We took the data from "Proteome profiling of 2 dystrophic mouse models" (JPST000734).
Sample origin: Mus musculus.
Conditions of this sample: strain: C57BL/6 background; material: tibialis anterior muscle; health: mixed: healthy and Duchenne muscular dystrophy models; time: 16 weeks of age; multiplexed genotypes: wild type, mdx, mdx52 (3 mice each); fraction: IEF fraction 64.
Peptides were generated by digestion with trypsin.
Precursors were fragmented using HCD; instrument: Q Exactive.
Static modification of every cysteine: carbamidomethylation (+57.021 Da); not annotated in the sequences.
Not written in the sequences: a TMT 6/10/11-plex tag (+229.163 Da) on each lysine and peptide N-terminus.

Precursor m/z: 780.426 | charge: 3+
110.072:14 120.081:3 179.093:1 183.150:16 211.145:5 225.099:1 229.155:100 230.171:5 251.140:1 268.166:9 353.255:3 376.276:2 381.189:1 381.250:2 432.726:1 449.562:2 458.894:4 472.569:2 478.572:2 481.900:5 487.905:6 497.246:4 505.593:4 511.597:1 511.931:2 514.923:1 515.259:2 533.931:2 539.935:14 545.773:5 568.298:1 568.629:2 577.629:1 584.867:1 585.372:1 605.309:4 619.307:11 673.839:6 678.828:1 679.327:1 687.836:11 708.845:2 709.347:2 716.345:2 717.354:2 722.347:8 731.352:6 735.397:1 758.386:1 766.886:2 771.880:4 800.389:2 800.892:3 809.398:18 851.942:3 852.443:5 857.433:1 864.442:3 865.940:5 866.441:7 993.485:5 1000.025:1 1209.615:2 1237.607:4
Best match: YRGEEEPFHSVGLPIGLPL 0.99
Elemental formula: C106[13C]4H168N25[15N]O30; Calculated mass: 2338.2524 Da; Explained intensity: 69%; Backbone bonds with an ion: 10 of 18; Protein match: Myomesin 2 (Myom2, Q14BI5); Location: 249-267; Cleavage: one end was not made by the enzyme; Order not fixed by the main ion series: Y1-E4, V11-G12, P14-L17, P18-L19
Ion assignments:
| m/z | ion |
|---|---|
| 229.16 | y2 |
| 809.40 | b12^2+ |
| 110.07 | H immonium |
| 687.84 | b9^2+ |
| 619.31 | b8^2+ |
| 268.17 | int. GLP |
| 722.35 | b10-H2O^2+ |
| 866.44 | b13^2+ isotope |
| 731.35 | b10^2+ |
| 993.49 | b6 |
| 230.17 | whole tag |
| 211.15 | y2-H2O |
| 865.94 | b13^2+ |
| 545.77 | b7^2+ |
| 1237.61 | b8 |
| 497.25 | b6^2+ |
| 771.88 | b11-H2O^2+ |
| 120.08 | F immonium |
| 800.89 | b12-NH3^2+ |
| 864.44 | b5 |
| 1209.62 | a8 |
| 381.25 | y4-H2O |
| 800.39 | b12-H2O^2+ |
| 679.33 | b9-NH3^2+ |
| 225.10 | int. HS |
| 381.19 | int. HSVG |
| 735.40 | b4 |
| 432.73 | b5^2+ |
| 857.43 | b13-NH3^2+ |
| 678.83 | b9-H2O^2+ |